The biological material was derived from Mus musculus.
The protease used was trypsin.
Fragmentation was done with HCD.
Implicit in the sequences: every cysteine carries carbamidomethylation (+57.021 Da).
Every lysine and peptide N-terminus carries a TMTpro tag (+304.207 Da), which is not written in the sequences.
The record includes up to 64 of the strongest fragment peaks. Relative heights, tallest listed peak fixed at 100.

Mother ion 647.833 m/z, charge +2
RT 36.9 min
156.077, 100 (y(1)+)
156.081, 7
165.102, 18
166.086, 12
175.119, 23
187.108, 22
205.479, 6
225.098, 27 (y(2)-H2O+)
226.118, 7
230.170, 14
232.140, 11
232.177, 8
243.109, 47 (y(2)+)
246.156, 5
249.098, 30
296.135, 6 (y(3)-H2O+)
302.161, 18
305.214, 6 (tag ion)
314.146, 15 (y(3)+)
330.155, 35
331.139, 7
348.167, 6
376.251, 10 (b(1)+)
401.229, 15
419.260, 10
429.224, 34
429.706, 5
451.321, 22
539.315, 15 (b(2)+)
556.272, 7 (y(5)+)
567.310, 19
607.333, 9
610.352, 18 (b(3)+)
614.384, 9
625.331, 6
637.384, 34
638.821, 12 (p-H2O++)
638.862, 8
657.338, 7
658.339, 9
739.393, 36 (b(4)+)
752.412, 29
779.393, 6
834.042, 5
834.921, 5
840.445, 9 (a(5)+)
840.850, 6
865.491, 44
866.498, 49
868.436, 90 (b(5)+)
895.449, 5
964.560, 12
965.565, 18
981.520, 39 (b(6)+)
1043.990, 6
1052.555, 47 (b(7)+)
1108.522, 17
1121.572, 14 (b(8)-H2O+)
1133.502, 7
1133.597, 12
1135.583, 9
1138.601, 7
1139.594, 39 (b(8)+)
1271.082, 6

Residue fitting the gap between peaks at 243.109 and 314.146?
Taking the difference yields 71.037, in agreement with alanine (A), residue mass 71.037.

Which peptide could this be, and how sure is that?
AYAEELASH (99%)

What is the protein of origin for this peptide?
Inactive hydroxysteroid dehydrogenase-like protein 1 (Hsdl1, Q8BTX9), residues 82 to 90.

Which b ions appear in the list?
b1, b2, b3, b4, b5, b6, b7 and b8.

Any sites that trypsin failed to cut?
Count: 0.

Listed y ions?
y1, y2, y3 and y5.